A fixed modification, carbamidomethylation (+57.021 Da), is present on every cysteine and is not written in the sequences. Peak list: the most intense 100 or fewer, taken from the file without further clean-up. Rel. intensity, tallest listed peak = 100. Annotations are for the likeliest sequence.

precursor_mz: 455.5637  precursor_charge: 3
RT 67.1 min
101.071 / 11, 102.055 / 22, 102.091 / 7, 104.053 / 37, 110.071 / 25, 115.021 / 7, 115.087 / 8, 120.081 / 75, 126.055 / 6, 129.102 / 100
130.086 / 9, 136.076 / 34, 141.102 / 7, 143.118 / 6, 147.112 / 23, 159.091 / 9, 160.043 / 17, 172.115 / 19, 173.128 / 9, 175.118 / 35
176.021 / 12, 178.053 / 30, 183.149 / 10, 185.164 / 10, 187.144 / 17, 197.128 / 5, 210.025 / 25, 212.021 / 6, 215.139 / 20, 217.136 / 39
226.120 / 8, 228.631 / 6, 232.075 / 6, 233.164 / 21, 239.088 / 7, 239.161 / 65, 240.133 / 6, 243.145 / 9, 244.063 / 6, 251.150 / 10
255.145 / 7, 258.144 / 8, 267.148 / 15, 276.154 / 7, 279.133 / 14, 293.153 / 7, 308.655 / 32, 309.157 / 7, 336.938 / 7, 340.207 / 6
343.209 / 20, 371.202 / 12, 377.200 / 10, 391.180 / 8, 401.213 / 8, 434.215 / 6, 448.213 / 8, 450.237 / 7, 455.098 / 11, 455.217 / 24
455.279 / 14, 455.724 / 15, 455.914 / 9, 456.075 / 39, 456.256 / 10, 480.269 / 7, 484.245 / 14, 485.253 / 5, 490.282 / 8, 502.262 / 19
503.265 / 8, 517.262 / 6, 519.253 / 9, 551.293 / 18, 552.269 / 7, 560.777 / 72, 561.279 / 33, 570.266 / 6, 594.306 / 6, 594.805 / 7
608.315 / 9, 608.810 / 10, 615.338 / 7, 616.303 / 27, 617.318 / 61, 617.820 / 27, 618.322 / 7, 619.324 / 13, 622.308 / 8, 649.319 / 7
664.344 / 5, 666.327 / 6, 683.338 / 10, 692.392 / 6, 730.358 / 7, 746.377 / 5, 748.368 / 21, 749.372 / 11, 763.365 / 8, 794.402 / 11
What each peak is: 175.118 y1 +R, 551.293 y4 +NYV, 276.154 y4++, 666.327 y5 +D, 763.365 y6 +P, 517.262 y8++ +RN, 560.777 y9++ +S, 617.318 y10++ +L, 552.269 y9-NH3++, 608.315 y10-H2O++, 608.810 y10-NH3++, 217.136 a2, 104.053 M immonium, 136.076 Y immonium, 561.279 y9++ 13C, 617.820 y10++ 13C, 618.322 y10++ 13C2
Peptide candidates:
  MLSRNPDNYVR	0.99
Mods: none
Formula: C57H93N19O18S
Precursor mass error: +1.9 ppm
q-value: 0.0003
Measured neutral mass: 1363.669 Da

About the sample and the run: The study covers Homo sapiens and Mus musculus. The digest was prepared with trypsin. The peptides were measured on Q Exactive.